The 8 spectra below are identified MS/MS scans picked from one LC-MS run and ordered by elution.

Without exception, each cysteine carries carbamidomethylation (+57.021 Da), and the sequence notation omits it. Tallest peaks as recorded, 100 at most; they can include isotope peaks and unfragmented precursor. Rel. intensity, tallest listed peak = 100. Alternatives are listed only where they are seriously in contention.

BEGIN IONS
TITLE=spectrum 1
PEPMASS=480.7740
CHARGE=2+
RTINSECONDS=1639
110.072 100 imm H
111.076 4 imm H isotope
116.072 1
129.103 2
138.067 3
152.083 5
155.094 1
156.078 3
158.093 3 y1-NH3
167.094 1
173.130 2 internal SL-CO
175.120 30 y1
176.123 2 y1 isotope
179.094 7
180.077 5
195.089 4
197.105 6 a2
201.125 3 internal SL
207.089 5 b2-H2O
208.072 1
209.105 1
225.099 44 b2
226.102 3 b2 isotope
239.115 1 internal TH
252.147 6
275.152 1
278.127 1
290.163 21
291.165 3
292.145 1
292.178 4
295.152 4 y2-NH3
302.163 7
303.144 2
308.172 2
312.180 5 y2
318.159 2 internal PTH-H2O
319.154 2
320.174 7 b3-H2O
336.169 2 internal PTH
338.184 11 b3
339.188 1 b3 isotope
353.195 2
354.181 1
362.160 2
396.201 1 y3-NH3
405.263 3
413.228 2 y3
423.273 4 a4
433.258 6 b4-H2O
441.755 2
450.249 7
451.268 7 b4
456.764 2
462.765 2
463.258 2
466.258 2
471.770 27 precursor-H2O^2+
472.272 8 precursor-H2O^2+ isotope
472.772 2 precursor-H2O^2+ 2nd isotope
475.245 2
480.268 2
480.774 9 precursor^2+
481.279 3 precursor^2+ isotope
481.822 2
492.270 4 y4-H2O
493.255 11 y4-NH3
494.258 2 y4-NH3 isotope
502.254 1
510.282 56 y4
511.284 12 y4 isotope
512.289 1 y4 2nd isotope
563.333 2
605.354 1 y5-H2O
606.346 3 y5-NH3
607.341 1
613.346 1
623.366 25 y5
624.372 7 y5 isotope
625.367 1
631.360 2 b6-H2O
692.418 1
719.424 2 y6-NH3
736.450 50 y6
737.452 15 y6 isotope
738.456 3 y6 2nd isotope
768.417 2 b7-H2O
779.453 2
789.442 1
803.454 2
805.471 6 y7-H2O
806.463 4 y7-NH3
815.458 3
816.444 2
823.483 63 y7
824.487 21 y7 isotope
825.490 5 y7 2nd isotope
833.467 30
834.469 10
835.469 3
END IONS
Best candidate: HSLLPTHR
Est. probability: 0.99
Protein match: Cadherin-5 (CDH5, P33151) | Position in protein: 36-43 | Taxon: Homo sapiens

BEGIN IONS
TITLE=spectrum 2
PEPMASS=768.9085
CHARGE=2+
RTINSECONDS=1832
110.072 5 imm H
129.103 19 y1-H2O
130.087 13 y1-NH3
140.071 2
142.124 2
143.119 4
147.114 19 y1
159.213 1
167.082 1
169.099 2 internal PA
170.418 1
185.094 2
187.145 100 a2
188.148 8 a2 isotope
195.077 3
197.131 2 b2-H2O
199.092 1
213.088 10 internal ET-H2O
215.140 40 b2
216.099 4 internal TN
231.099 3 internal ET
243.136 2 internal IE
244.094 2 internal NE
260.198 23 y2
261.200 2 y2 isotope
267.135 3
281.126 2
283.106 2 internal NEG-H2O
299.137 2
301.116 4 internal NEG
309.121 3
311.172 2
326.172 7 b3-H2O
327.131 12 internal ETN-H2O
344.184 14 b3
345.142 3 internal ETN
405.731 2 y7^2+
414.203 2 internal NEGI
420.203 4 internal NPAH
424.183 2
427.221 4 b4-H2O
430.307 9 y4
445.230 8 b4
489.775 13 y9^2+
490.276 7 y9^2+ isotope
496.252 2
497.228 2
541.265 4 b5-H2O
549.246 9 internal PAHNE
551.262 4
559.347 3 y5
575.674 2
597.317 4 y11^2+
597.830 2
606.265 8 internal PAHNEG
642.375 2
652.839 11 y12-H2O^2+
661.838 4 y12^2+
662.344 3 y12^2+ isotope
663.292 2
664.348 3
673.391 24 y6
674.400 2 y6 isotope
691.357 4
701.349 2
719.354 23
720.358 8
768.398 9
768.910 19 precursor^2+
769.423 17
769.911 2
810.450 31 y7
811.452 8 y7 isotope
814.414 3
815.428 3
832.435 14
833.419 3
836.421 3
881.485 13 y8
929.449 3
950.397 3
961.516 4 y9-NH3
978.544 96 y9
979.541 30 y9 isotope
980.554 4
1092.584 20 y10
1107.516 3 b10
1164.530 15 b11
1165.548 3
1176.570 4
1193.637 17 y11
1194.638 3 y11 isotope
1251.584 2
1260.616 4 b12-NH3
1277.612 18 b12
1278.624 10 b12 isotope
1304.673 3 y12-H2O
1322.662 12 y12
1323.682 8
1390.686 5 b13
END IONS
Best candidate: TIETNPAHNEGIIK
Est. probability: 0.99
Protein match: Cadherin-5 (CDH5, P33151) | Position in protein: 307-320 | Taxon: Homo sapiens

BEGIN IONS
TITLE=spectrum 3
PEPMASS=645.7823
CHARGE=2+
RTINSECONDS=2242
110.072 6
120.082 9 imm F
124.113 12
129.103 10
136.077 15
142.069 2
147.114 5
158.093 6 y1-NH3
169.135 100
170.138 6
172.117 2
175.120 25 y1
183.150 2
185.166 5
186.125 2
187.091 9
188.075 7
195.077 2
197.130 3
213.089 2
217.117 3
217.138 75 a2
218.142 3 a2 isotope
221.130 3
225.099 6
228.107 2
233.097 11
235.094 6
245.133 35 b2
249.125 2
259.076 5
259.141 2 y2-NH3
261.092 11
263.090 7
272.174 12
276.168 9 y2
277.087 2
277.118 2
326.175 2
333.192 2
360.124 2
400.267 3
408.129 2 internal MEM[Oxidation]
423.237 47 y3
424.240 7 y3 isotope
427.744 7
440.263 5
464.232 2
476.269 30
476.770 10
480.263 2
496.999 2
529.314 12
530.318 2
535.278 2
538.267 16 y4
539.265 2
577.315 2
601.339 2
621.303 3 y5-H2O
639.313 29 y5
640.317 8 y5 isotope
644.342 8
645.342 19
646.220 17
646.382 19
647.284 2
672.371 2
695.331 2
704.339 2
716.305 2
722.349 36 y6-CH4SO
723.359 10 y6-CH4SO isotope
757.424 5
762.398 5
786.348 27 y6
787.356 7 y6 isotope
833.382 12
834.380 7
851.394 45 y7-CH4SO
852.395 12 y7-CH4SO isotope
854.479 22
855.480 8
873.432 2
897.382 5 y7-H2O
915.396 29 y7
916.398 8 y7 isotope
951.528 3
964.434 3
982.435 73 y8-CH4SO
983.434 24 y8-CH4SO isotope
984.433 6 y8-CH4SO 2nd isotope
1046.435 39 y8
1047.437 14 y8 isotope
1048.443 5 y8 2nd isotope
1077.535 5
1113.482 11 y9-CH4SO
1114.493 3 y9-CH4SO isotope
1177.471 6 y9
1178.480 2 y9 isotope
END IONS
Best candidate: IMMEM[Oxidation]TDFTR
Est. probability: 0.99

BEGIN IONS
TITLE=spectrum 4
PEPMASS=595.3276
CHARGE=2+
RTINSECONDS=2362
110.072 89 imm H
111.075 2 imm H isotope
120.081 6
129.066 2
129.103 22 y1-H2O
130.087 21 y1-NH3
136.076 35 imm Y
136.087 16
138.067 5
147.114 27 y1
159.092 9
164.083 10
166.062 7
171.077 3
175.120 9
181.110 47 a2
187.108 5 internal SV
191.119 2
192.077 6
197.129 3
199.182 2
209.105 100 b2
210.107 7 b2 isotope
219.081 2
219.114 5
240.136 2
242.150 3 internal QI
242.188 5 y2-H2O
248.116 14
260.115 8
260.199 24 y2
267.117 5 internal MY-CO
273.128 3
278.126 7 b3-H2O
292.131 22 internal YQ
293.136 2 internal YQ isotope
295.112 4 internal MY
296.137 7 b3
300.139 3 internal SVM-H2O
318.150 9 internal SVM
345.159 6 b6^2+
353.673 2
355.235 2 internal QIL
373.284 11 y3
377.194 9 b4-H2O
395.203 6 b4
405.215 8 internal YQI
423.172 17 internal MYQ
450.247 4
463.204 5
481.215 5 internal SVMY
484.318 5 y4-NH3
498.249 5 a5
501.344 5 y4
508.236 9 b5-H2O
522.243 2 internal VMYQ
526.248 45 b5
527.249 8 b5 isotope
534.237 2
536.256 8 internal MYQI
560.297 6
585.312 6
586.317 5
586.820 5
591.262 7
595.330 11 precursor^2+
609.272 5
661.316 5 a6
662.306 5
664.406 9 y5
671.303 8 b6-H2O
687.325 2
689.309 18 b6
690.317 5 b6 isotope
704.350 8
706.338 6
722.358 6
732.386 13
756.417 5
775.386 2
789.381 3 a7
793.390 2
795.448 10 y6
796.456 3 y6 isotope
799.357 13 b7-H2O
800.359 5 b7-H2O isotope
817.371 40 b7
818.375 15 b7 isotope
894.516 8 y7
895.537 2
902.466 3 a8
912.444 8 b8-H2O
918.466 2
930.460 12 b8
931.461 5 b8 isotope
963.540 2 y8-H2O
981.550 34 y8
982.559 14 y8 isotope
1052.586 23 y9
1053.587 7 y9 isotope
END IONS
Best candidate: HASVMYQILK
Est. probability: 0.99
Protein match: Cadherin-5 (CDH5, P33151) | Position in protein: 186-195 | Taxon: Homo sapiens

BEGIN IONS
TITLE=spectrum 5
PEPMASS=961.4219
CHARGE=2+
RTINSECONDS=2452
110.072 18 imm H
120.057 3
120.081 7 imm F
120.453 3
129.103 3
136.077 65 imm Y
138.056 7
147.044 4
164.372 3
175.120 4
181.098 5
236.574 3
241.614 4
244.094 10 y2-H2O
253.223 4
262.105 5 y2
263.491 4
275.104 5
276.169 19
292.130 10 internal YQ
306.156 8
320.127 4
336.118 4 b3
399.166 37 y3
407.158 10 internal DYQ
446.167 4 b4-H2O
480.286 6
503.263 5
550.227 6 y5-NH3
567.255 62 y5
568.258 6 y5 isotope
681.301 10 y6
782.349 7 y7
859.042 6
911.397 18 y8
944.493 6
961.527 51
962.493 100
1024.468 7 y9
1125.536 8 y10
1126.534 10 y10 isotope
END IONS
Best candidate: GDYQDAFTIETNPAHNE
Est. probability: 0.99
Protein match: Cadherin-5 (CDH5, P33151) | Position in protein: 300-316 | Taxon: Homo sapiens

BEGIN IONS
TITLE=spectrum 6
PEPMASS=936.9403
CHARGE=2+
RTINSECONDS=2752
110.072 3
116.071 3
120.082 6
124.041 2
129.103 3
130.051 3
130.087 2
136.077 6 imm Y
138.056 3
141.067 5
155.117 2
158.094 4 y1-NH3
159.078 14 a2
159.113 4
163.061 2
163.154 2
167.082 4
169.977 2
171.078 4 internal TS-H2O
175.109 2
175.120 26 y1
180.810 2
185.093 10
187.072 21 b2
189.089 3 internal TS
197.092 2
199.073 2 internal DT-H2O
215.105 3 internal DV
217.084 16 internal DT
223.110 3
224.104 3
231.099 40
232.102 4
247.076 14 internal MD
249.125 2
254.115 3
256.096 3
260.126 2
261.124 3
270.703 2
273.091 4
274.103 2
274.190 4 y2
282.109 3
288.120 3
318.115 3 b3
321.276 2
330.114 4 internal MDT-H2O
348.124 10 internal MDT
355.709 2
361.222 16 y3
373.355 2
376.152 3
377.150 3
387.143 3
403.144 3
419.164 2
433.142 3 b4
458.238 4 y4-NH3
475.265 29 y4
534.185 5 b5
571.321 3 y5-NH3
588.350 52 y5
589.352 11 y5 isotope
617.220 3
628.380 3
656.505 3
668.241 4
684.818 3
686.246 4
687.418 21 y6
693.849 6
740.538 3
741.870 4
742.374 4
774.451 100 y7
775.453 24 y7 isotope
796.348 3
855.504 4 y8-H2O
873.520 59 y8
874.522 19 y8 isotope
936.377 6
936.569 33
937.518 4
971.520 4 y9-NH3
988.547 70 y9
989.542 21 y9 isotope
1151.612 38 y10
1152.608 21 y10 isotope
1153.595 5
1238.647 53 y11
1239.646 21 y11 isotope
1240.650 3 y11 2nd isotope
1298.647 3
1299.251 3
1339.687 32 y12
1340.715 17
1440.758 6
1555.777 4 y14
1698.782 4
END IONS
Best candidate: GEMDTTSYDVSVLNSVR
Est. probability: 0.99
Protein match: Cadherin-5 (CDH5, P33151) | Position in protein: 651-667 | Taxon: Homo sapiens

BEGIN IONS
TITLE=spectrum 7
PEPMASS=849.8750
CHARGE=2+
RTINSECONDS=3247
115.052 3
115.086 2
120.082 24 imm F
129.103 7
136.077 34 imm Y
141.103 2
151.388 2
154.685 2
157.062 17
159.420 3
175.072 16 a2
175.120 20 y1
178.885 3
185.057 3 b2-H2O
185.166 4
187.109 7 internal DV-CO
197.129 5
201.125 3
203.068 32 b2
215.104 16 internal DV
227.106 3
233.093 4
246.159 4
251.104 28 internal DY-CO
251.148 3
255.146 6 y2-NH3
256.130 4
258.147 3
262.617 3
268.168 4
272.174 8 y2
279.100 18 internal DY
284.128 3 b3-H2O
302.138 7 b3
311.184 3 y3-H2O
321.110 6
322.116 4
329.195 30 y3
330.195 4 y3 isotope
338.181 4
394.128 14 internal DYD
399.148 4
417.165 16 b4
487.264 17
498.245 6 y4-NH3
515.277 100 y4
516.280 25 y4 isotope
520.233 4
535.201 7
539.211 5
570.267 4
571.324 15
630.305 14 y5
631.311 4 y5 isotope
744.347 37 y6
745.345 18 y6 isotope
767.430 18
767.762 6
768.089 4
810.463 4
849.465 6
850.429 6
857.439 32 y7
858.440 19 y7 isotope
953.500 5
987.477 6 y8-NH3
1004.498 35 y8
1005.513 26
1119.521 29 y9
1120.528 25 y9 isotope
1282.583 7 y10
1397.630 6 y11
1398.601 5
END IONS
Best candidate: SDVDYDFLNDWGPR
Est. probability: 0.99
Protein match: Cadherin-5 (CDH5, P33151) | Position in protein: 753-766 | Taxon: Homo sapiens

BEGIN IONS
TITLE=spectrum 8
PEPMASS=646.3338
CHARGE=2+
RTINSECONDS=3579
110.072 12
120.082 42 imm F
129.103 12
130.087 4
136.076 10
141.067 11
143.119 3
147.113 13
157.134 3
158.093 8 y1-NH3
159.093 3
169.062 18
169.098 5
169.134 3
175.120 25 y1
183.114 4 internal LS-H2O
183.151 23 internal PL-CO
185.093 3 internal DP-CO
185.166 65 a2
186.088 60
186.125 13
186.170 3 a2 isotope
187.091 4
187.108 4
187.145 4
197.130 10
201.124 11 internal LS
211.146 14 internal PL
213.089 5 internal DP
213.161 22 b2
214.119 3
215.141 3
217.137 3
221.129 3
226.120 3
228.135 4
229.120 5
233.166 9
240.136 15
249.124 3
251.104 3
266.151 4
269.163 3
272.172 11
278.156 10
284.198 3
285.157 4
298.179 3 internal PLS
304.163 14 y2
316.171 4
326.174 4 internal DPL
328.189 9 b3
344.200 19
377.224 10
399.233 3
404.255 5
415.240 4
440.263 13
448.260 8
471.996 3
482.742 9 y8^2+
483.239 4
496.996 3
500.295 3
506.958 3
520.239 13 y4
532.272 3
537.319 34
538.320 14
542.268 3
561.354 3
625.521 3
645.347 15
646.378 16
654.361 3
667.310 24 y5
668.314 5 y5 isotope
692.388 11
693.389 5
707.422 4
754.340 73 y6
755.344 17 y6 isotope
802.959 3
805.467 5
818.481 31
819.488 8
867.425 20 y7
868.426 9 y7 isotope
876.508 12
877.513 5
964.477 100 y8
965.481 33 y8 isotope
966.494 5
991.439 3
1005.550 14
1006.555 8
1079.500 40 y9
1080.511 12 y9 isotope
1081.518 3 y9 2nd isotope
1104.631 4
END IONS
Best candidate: IVDPLSFSEER
Est. probability: 0.99
Protein match: Catenin alpha-1 (CTNNA1, P35221) | Position in protein: 290-300 | Taxon: Homo sapiens

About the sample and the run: Biological source: Homo sapiens. Fragmentation was done with HCD.